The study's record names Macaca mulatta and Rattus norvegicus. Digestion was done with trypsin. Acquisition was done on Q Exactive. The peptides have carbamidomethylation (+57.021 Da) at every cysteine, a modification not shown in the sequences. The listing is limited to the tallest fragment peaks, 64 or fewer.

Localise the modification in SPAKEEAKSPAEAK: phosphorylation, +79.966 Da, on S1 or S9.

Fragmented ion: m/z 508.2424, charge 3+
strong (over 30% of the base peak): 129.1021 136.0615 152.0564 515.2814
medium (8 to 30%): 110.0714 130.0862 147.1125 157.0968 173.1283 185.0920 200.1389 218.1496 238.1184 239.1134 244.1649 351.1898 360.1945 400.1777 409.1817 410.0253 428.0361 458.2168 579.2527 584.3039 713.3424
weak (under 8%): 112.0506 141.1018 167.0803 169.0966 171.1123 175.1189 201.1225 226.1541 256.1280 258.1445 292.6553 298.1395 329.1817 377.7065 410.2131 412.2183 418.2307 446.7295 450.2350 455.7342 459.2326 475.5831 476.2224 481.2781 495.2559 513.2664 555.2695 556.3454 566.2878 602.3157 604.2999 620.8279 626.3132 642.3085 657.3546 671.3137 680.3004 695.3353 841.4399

Result: site S9, SPAKEEAKS(+79.97)PAEAK. S9 fits b2 at 185.0920, b3 at 256.1280 and b7 at 713.3424; the alternative, S1, fails to.

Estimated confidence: 99%
Peaks accounted for: [(147.11, "y1"), (218.15, "y2"), (418.23, "y4"), (515.28, "y5"), (258.14, "y5^2"), (185.09, "b2"), (256.13, "b3"), (513.27, "b5"), (642.31, "b6"), (713.34, "b7"), (841.44, "b8"), (129.10, "y1-H2O"), (130.09, "y1-NH3"), (200.14, "y2-H2O"), (201.12, "y2-NH3"), (329.18, "y3-H2O"), (584.30, "y6-H3PO4"), (292.66, "y6-H3PO4^2"), (620.83, "y12-H3PO4^2"), (167.08, "b2-H2O"), (238.12, "b3-H2O"), (495.26, "b5-H2O"), (695.34, "b7-H2O"), (412.22, "b8-H2O^2"), (455.73, "b9-H3PO4^2"), (604.30, "b12-H3PO4^2"), (680.30, "b13-NH3^2"), (157.10, "a2"), (475.58, "precursor-H3PO4^3"), (298.14, "int. PAE"), (626.31, "int. PAKEEA")]